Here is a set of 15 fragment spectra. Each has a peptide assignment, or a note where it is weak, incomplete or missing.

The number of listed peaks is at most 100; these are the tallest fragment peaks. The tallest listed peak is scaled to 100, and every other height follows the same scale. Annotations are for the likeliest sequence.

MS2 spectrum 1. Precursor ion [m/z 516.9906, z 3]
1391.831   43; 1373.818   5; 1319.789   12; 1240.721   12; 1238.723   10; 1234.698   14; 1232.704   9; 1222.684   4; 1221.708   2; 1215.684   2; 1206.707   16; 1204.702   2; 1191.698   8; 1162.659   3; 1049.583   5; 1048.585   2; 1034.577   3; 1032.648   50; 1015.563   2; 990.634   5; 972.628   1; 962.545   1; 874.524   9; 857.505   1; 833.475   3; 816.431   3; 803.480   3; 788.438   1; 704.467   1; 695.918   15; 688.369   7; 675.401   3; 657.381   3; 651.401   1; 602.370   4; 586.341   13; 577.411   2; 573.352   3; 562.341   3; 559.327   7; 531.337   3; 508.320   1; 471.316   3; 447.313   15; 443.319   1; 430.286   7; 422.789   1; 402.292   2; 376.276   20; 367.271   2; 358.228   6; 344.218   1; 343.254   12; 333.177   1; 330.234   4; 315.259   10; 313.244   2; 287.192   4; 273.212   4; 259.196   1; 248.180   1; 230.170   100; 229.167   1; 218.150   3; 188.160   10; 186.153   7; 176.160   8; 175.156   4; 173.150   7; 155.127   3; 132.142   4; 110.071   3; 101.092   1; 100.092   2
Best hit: not identified

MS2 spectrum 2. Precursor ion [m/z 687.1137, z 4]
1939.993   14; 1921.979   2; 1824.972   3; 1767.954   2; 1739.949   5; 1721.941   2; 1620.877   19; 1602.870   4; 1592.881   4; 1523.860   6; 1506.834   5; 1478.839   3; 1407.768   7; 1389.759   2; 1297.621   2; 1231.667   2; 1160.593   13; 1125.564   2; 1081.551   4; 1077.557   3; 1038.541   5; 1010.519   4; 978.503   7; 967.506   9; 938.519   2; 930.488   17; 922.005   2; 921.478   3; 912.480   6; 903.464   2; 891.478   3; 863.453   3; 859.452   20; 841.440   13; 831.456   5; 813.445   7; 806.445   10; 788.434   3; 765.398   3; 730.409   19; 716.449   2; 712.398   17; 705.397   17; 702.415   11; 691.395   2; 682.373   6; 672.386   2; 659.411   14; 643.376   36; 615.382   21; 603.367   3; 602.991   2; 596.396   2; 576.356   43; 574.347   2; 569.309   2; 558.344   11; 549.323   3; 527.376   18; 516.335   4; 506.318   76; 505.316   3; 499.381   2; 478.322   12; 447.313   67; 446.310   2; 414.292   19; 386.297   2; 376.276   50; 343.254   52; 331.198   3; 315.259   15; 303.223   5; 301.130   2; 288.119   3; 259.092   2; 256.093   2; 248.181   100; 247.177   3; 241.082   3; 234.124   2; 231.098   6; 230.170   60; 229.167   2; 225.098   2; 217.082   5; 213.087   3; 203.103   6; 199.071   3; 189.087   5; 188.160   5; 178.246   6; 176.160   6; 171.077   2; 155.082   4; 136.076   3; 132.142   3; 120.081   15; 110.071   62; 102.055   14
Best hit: unknown

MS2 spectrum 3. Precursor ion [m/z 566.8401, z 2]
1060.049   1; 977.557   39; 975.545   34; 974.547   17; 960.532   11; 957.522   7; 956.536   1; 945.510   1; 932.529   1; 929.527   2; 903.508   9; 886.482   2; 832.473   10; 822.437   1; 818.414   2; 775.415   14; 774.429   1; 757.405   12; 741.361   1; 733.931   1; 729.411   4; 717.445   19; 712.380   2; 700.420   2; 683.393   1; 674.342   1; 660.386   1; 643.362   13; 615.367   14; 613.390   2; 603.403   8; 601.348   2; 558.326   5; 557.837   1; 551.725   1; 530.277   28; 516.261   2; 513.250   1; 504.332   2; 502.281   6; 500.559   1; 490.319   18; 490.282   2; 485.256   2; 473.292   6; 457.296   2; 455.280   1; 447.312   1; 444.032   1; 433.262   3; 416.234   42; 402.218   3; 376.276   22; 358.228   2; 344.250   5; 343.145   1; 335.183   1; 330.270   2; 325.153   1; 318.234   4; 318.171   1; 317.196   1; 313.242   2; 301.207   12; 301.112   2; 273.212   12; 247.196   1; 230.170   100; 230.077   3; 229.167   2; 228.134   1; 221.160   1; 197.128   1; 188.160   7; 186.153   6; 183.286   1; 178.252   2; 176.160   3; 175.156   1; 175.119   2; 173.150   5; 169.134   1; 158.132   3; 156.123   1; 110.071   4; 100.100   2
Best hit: none found

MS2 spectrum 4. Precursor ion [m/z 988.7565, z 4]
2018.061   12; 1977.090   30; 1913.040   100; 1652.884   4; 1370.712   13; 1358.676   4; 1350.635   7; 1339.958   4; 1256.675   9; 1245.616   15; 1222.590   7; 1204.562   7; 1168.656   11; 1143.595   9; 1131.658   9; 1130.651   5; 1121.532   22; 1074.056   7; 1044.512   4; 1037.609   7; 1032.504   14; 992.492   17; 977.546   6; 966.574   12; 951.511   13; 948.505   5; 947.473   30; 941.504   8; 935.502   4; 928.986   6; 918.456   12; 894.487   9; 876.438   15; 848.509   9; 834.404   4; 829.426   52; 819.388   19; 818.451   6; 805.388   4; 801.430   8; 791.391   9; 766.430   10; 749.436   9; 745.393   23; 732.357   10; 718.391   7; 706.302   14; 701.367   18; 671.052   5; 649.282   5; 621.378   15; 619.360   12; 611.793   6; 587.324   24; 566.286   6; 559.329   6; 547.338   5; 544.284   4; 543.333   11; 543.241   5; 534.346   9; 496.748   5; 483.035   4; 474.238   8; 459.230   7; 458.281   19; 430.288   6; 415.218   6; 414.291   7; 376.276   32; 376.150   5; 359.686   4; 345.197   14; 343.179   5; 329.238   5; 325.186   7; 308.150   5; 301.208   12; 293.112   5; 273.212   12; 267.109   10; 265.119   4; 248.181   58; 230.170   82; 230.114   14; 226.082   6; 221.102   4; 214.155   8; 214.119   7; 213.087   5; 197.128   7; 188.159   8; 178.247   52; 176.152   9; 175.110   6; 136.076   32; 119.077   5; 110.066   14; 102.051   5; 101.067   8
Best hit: not identified

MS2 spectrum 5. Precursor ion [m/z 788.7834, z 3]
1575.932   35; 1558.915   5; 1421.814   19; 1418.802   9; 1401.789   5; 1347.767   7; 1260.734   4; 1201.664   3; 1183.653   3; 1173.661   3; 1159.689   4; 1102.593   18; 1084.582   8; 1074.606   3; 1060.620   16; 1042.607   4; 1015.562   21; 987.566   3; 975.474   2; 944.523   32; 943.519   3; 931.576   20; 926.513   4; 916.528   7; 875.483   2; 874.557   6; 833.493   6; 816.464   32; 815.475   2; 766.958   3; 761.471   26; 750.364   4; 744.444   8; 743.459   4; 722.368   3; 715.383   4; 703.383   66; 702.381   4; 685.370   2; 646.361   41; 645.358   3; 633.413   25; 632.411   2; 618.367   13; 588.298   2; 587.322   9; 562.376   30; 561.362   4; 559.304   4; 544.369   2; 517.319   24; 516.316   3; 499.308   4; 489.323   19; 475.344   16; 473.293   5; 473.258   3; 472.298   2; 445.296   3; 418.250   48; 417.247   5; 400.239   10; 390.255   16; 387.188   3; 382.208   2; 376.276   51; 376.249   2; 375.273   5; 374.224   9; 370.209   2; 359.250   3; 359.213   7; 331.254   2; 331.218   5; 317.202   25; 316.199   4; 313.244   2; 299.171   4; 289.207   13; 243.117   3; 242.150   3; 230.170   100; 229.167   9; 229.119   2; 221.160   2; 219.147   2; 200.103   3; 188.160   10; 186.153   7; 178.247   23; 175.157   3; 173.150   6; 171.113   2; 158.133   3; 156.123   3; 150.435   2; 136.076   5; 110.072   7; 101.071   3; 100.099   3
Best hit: unknown

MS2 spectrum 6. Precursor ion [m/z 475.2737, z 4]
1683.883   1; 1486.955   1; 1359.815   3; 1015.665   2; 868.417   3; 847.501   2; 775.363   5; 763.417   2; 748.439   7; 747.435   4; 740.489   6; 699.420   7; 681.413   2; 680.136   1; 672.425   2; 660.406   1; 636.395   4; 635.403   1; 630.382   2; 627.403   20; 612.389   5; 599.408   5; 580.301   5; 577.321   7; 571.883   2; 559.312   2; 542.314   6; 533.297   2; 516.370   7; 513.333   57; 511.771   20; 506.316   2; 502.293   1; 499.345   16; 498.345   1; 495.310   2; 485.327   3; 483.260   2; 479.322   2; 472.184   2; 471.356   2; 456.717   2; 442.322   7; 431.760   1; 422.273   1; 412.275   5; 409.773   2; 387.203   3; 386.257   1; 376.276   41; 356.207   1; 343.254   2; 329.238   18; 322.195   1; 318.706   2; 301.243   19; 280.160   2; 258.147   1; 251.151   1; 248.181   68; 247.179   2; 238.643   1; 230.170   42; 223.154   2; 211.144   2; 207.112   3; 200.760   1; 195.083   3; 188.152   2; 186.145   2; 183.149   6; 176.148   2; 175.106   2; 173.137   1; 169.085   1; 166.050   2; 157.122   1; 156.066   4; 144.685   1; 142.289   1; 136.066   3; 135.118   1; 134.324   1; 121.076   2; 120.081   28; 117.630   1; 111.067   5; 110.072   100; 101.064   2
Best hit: no peptide assigned

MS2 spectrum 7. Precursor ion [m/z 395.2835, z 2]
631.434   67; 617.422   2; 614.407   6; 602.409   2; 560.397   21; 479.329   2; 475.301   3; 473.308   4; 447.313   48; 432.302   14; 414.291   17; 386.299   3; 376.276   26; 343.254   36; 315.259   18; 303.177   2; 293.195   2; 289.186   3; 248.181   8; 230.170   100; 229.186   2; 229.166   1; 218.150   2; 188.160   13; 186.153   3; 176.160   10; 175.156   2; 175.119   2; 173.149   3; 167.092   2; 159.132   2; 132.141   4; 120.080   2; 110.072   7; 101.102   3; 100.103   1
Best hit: no confident match

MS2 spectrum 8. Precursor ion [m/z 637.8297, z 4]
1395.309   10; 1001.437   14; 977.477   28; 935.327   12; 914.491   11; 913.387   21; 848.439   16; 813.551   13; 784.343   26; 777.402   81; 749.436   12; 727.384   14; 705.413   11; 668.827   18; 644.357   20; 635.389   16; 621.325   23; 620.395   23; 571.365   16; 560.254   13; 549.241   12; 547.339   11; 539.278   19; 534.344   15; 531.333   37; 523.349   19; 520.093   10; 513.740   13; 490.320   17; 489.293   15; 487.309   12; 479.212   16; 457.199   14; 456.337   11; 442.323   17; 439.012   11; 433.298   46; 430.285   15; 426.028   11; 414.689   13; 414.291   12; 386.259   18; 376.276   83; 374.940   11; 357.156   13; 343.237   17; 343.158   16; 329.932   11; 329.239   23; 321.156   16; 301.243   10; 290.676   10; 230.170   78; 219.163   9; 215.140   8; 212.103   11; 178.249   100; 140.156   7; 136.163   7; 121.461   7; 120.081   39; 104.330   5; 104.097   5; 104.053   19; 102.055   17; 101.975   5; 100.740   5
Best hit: unknown

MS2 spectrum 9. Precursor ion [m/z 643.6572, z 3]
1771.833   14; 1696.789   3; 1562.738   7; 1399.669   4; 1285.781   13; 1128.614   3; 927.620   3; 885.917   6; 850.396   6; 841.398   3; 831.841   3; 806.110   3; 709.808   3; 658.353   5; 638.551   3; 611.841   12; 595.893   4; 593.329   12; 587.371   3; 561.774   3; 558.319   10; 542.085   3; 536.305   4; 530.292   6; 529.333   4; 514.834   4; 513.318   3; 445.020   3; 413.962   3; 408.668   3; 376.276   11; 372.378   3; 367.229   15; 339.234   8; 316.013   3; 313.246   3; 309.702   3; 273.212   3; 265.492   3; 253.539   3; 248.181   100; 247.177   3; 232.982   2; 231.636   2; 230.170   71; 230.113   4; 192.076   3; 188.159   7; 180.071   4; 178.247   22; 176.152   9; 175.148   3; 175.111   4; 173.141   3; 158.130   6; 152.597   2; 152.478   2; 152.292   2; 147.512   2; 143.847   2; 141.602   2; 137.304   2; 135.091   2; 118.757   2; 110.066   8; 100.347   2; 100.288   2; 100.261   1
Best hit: no peptide assigned

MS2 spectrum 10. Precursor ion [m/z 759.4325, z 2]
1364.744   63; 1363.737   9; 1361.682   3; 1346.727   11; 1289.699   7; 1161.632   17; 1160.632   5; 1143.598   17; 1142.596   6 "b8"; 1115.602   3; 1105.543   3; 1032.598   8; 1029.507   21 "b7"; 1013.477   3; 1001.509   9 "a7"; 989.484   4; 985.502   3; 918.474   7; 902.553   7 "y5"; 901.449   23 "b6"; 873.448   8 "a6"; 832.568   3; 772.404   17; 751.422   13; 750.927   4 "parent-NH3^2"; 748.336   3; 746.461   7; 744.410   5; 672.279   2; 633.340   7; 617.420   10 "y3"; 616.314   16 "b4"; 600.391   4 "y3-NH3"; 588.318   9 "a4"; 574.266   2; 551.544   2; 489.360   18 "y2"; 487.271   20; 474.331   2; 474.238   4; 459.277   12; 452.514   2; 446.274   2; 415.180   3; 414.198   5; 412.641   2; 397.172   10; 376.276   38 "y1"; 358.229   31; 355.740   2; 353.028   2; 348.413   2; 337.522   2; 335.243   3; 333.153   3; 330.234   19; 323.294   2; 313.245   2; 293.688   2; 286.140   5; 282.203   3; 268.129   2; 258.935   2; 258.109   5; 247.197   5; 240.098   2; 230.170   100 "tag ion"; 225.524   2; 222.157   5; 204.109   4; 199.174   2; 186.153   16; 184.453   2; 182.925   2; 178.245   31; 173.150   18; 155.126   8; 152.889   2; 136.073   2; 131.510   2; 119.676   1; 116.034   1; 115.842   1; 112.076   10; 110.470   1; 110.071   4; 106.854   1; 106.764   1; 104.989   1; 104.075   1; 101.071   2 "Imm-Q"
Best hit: [TMT6plex]-SSPDK[Acetyl]DQIK[TMT6plex]
Confidence: possible, 40%
Also possible: none

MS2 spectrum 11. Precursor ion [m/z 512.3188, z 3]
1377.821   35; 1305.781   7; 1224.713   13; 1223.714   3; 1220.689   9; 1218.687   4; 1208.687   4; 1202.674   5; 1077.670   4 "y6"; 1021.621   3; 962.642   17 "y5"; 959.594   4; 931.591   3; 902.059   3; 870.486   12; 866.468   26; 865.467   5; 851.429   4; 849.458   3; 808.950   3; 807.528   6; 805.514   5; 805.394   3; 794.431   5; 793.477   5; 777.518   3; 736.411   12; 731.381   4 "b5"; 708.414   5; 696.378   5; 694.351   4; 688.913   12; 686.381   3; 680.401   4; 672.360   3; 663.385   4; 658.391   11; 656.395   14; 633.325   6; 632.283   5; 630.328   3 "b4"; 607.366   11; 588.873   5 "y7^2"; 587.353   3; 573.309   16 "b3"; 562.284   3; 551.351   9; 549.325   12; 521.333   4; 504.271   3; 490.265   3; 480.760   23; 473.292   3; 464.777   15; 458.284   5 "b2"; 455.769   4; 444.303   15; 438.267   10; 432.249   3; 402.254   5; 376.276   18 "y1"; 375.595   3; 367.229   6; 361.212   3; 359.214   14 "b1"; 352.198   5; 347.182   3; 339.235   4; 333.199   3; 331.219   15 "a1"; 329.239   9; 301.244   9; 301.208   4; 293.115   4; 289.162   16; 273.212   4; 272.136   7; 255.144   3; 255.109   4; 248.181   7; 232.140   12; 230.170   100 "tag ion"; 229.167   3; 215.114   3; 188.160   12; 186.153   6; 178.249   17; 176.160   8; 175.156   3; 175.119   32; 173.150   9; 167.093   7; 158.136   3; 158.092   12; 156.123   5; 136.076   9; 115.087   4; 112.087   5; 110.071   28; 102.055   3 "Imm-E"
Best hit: [TMT6plex]-EVDGTAK[TMT6plex]K[TMT6plex]
Confidence: probable, 90%
Also possible: none
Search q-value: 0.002
From protein: Receptor-interacting serine/threonine-protein kinase 1 (RIPK1, Q13546)

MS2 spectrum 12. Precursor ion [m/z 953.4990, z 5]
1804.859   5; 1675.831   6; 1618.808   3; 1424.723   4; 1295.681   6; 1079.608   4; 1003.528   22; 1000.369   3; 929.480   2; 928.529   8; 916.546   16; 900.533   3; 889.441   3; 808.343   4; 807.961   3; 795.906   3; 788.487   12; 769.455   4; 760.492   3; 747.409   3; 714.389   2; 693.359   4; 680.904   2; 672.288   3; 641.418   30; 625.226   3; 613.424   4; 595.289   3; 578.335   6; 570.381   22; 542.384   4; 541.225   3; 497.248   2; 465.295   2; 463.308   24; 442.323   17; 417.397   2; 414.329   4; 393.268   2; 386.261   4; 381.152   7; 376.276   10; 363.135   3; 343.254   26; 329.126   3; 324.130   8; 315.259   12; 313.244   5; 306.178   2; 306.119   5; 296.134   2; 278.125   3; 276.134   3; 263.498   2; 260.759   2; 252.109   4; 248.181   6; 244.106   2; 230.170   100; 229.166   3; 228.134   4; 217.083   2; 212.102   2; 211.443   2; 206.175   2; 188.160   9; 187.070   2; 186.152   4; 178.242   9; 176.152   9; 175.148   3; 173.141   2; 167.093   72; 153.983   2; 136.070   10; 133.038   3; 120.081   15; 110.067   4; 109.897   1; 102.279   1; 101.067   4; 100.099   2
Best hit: unassigned

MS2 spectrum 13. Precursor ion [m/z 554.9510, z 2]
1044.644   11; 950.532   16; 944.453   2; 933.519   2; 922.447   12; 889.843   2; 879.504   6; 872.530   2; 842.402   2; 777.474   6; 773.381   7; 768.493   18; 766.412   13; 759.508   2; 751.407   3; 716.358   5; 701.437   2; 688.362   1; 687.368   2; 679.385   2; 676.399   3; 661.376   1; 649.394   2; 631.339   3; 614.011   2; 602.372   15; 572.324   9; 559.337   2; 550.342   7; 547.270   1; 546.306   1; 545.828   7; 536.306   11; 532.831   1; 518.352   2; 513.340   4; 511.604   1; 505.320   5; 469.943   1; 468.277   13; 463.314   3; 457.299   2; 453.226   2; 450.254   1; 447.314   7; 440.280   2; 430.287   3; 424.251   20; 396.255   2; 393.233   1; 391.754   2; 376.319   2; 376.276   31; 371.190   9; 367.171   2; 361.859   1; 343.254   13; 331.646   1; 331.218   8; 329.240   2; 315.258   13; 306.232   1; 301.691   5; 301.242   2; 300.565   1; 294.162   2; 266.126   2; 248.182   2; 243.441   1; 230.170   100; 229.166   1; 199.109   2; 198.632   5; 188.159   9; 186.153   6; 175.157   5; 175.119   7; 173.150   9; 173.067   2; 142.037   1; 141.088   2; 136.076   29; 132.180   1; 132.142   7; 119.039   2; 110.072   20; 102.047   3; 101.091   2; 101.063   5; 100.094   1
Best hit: unidentified

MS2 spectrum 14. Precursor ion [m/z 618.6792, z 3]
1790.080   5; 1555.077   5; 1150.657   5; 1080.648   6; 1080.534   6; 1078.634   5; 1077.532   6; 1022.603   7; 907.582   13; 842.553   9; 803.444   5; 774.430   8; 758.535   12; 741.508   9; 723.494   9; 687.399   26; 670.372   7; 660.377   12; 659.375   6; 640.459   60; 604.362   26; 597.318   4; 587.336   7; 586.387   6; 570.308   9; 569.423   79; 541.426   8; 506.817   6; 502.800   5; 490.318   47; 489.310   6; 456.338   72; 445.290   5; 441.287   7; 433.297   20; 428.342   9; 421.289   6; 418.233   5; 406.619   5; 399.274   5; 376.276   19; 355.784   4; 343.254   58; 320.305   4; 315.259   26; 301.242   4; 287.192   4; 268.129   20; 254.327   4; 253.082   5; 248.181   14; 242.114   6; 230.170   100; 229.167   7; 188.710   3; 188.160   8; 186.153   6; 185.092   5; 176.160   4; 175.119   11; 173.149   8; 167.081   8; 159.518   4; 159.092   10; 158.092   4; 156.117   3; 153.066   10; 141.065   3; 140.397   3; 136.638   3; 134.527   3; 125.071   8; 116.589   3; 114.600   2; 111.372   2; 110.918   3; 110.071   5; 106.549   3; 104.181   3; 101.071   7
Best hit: no confident match

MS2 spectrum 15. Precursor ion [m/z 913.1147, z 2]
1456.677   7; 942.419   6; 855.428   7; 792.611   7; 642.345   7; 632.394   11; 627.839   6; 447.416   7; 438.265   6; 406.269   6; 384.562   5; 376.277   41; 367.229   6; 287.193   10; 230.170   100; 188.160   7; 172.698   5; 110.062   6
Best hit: no confident match

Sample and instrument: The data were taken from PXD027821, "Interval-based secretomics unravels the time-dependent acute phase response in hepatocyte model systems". Material from Homo sapiens was analysed. The proteins had been digested by trypsin. Measurements were performed with Q Exactive as the instrument.